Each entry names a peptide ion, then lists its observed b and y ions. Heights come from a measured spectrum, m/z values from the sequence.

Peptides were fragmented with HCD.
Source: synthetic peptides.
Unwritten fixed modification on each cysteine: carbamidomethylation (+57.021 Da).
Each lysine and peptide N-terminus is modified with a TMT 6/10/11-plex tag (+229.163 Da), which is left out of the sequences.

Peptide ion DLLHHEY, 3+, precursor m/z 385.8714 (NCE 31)
#1 "182.081","27" = y_1
#2 "345.197","100" = b_1
#3 "349.666","2" = y_5^2+
#4 "354.716","4" = b_4^2+
#5 "423.245","10" = b_5^2+
#6 "448.183","19" = y_3
#7 "458.281","94" = b_2
#8 "487.766","8" = b_6^2+
#9 "571.365","81" = b_3
#10 "585.242","15" = y_4
#11 "708.424","81" = b_4

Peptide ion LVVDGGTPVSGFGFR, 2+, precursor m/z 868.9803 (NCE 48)
#1 "175.119","34" = y_1
#2 "322.187","5" = y_2
#3 "343.254","100" = b_1
#4 "379.209","5" = y_3
#5 "442.323","48" = b_2
#6 "526.277","3" = y_4
#7 "541.391","12" = b_3
#8 "583.299","8" = y_5
#9 "656.418","21" = b_4
#10 "670.331","5" = y_6
#11 "713.440","5" = b_5
#12 "770.461","14" = b_6
#13 "866.452","8" = y_8
#14 "871.509","8" = b_7
#15 "1081.542","19" = y_11
#16 "1295.638","2" = y_13

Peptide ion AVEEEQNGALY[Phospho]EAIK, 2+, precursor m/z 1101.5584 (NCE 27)
#1 "301.207","21" = b_1
#2 "376.276","100" = y_1
#3 "400.276","18" = b_2
#4 "489.360","20" = y_2
#5 "529.318","24" = b_3
#6 "560.397","19" = y_3
#7 "658.361","21" = b_4
#8 "689.440","17" = y_4
#9 "787.404","28" = b_5
#10 "915.462","28" = b_6
#11 "932.469","19" = y_5
#12 "1029.505","28" = b_7
#13 "1045.553","14" = y_6
#14 "1086.526","16" = b_8
#15 "1157.564","16" = b_9
#16 "1173.612","15" = y_8
#17 "1270.648","15" = b_10
#18 "1287.655","18" = y_9
#19 "1544.756","12" = y_11
#20 "1826.841","20" = b_14

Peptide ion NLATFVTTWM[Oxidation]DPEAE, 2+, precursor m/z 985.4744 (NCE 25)
#1 "445.193","100" = y_4
#2 "528.334","21" = b_3
#3 "560.220","45" = y_5
#4 "629.382","15" = b_4
#5 "707.255","17" = y_6
#6 "776.450","24" = b_5
#7 "875.519","70" = b_6
#8 "893.335","20" = y_7
#9 "976.567","57" = b_7
#10 "994.382","11" = y_8
#11 "1077.614","27" = b_8
#12 "1095.430","12" = y_9
#13 "1410.729","11" = b_10
#14 "1525.756","10" = b_11

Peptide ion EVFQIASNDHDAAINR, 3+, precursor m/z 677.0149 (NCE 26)
#1 "398.707","50" = y_7^2+
#2 "544.320","50" = y_5
#3 "556.758","50" = y_10^2+
#4 "659.347","50" = y_6
#5 "733.408","100" = b_4
#6 "743.362","50" = b_11^2+

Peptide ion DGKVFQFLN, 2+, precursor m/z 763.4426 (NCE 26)
#1 "246.145","1" = y_2
#2 "345.197","13" = b_1
#3 "393.213","1" = y_3
#4 "429.776","3" = b_4^2+
#5 "503.310","5" = b_5^2+
#6 "521.272","1" = y_4
#7 "567.340","19" = b_6^2+
#8 "640.874","47" = b_7^2+
#9 "668.340","1" = y_5
#10 "697.416","100" = b_8^2+
#11 "759.477","2" = b_3
#12 "858.545","3" = b_4
#13 "1005.613","4" = b_5
#14 "1133.672","4" = b_6
#15 "1181.688","12" = y_8
#16 "1280.740","2" = b_7

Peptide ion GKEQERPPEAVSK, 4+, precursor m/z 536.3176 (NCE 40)
#1 "322.728","16" = b_2^2+
#2 "376.276","58" = y_1
#3 "387.250","28" = b_3^2+
#4 "451.279","47" = b_4^2+
#5 "463.308","100" = y_2
#6 "478.784","38" = y_7^2+
#7 "503.952","23" = b_9^3+
#8 "515.800","50" = b_5^2+
#9 "527.631","13" = b_10^3+
#10 "556.835","14" = y_8^2+
#11 "562.376","39" = y_3
#12 "589.665","10" = b_12^3+
#13 "593.851","10" = b_6^2+
#14 "633.413","40" = y_4
#15 "685.385","17" = y_10^2+
#16 "755.425","44" = b_9^2+
#17 "790.943","36" = b_10^2+
#18 "840.478","10" = b_11^2+
#19 "859.509","19" = y_6
#20 "883.994","17" = b_12^2+
#21 "956.561","38" = y_7